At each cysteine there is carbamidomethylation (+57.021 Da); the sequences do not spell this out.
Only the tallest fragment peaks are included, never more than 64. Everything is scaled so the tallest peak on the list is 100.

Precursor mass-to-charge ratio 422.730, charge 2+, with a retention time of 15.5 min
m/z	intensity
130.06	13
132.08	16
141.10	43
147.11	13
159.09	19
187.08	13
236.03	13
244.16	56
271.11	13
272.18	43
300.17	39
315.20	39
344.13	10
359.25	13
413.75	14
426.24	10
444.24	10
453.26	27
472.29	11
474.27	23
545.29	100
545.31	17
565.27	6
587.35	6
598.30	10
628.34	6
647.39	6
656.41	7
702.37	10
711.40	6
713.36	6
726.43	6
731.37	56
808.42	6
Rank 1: LWTEAPK
Match confidence: very high, 99%
Modifications: none | Formula: C40H61N9O11 | Monoisotopic mass: 843.4491 Da | Cleavages seen: 5 of 6 | Precursor neutral mass: 843.445 Da | Order not fixed by the main ion series: P6-K7
Explained peaks: 545.29 -> y5; 731.37 -> y6; 244.16 -> y2; 272.18 -> a2; 300.17 -> b2; 315.20 -> y3; 159.09 -> W immonium; 426.24 -> y4-H2O; 444.24 -> y4; 713.36 -> y6-H2O

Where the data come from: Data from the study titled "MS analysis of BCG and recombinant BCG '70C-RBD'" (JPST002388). The sample: organism: Mycobacterium bovis BCG; medium: Sauton medium; extract: SDS-PAGE gel band, in-gel trypsin digest. Enzyme: trypsin. Measured on TripleTOF 5600.